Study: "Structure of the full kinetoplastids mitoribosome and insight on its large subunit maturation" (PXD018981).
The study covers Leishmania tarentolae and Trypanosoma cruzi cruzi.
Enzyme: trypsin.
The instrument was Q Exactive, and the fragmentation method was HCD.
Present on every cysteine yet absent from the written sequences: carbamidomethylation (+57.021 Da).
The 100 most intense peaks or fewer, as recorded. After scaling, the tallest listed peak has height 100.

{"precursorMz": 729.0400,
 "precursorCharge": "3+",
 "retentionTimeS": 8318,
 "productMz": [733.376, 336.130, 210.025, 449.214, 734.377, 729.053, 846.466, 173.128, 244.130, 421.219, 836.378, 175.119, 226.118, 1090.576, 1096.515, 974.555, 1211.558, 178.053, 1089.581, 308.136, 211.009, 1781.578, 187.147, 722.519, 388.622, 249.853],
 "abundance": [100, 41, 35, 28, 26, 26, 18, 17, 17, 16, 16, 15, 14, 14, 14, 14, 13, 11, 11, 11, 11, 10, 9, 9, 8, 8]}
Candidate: [-17.0265]-QSHLLNCFIDKLPFWQR (secure)
Taxon: Leishmania tarentolae | Neutral mass: 2184.098 Da
Fragment matches: y5 at 733.38 | b3 at 336.13 | b4 at 449.21 | y5 isotope at 734.38 | y6 at 846.47 | DK internal at 244.13 | a4 at 421.22 | b7 at 836.38 | y1 at 175.12 | y8 isotope at 1090.58 | b9 at 1096.52 | y7 at 974.56 | b10 at 1211.56 | y8 at 1089.58 | a3 at 308.14